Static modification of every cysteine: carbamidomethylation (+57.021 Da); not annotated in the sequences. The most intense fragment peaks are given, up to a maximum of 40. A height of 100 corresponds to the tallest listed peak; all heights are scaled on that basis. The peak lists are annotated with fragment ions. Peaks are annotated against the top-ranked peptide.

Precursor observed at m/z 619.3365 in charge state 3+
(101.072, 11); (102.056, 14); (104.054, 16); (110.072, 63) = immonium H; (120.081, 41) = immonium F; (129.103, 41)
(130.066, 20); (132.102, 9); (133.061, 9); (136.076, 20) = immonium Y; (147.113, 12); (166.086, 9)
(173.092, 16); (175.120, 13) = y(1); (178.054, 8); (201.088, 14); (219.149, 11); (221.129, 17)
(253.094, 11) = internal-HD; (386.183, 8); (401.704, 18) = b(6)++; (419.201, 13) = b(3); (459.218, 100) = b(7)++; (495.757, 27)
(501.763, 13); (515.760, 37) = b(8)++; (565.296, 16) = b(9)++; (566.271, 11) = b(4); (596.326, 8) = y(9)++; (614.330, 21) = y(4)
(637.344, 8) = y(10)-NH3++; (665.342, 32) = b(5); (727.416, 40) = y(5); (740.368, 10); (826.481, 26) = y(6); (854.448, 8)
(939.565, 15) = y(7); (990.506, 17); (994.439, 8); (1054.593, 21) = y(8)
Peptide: RFDFVHDLVLYLYR (0.99)
PTMs: none
Molecular formula: C90H130N22O21
Precursor error: +5.2 ppm
Bond coverage: 9 of 13
From protein: Clathrin heavy chain 1 (CLTC, Q00610)
Location: 780-793
Taxon: Homo sapiens

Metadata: Sample from Homo sapiens. Conditions of this sample: strain: HUVEC; material: endothelial cell lysate immunoprecipitate; treatment: VEGF; time: 60 min; method: nanoLC-MS/MS Q Exactive, label-free DDA. Dissociation method: HCD.